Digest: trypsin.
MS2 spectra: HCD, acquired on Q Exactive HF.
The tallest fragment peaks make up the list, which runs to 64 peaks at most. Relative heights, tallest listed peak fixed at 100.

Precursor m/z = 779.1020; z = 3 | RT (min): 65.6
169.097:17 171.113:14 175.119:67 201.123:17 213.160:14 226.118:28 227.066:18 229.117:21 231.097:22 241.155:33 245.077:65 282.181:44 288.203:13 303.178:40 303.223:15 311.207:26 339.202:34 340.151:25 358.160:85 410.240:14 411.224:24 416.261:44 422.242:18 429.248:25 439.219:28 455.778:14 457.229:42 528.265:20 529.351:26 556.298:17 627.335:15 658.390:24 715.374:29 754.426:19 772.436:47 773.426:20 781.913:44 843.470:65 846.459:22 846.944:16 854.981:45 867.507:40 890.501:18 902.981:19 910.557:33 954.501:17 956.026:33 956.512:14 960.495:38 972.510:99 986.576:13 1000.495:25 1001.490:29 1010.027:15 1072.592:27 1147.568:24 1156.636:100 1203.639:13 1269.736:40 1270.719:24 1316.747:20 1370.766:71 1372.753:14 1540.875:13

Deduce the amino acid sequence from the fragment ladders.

Precursor at m/z 779.1020 and 3+, hence neutral mass 2334.284 Da.

y fragments, read from the C-terminus, starting with one water and one proton (19.018):
y1 175.119: +156.101 = R
y2 303.178: +128.059 = Q
y3 416.261: +113.083 = L/I
y4 529.351: +113.090 = L/I
y5 658.390: +129.039 = E
y6 772.436: +114.046 = N
y7 843.470: +71.034 = A
y8 972.510: +129.040 = E
y(n) 1156.636: +184.126 = possibly A + L/I
y(n) 1269.736: +113.100 = L/I
y(n) 1370.766: +101.030 = T
y(n) 1540.875: +170.109 = possibly A + V, or G + L/I
Remaining mass between the last y ion and MH+: 794.42 = a stretch of undetermined residues

The b series goes from the N-terminus, and its starting value is a proton (1.007):
b2 245.077: +244.070 = possibly D + E, or M(+15.99) + P
b3 358.160: +113.083 = L/I
b4 457.229: +99.069 = V
b5 556.298: +99.069 = V
b6 627.335: +71.037 = A

Across the two ladders, b 627.335 to the complement of y 1540.875: 168.09 = possibly A + P

The steps fix [244.070 Da]LVVA[168.09 Da][170.109 Da]TL[184.126 Da]EANELLQR, where a mass stands for residues that they leave open. Read L as L or I.

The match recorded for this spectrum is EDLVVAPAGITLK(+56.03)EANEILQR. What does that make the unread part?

244.070 Da is ED, whose residues add up to 244.070.
168.09 Da is PA, whose residues add up to 168.090.
170.109 Da is GI, whose residues add up to 170.106.
184.126 Da is K(+56.03), whose residues add up to 184.121.
Its calculated mass is 2334.279 Da, and the precursor gives 2334.284.

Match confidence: fairly high
Labelled peaks: 169.097 (int AP) | 171.113 (int VA) | 175.119 (y1) | 201.123 (int DL-CO) | 213.160 (int LV) | 226.118 (int PAG) | 227.066 (b2-H2O) | 229.117 (int DL) | 245.077 (b2) | 303.178 (y2) | 339.202 (int VAPA) | 340.151 (b3-H2O) | 358.160 (b3) | 416.261 (y3) | 422.242 (y7 2+) | 439.219 (b4-H2O) | 457.229 (b4) | 529.351 (y4) | 556.298 (b5) | 627.335 (b6) | 658.390 (y5) | 754.426 (y6-H2O) | 772.436 (y6) | 773.426 (precursor-NH3 3+) | 843.470 (y7) | 846.459 (y15-NH3 2+) | 854.981 (y15 2+) | 890.501 (y16 2+) | 954.501 (y8-H2O) | 972.510 (y8) | 1072.592 (b20-NH3 2+) | 1156.636 (y9) | 1269.736 (y10) | 1370.766 (y11) | 1540.875 (y13)